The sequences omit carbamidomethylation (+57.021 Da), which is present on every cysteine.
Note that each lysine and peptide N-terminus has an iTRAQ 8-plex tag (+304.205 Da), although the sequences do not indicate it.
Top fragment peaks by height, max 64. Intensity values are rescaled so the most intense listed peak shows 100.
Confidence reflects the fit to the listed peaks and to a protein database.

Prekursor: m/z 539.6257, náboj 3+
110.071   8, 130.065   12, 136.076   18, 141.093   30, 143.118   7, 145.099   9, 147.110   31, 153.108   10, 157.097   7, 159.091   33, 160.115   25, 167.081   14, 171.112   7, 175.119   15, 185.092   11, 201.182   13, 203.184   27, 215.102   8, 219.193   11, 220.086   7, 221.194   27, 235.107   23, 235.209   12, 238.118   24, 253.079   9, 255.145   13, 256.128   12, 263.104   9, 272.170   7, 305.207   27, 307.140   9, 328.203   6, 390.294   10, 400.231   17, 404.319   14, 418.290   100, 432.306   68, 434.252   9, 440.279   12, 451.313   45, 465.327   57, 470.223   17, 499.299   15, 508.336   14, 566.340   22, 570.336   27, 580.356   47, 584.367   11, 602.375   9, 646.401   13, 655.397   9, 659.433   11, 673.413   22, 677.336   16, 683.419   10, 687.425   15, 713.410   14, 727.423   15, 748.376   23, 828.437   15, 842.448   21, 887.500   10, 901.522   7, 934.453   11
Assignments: 175.119 (y1); 272.170 (y2); 400.231 (y4); 499.299 (y5); 570.336 (y6); 683.419 (y7); 434.252 (b1); 677.336 (b3); 748.376 (b4); 934.453 (b5); 255.145 (y2-NH3); 159.091 (Imm-W)
What it could be:
1. ENEAWLAVGAPR	0.99
Modified residues: only the fixed ones | Formula: C65[13C]7H113N20[15N]O21 | Calculated monoisotopic mass: 1615.8625 Da | Precursor error: -4.5 ppm | Matched intensity: 16% | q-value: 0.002 | Protein match: Integrin alpha 4 (C7M84_016825, A0A3R7SKY0) | Location: 58-69 | Organism: Penaeus vannamei

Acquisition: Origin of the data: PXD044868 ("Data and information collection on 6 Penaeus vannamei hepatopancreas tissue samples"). Sampled organism(s): Penaeus vannamei. Enzyme used for proteolysis: trypsin. What were the spectra measured on? Q Exactive HF.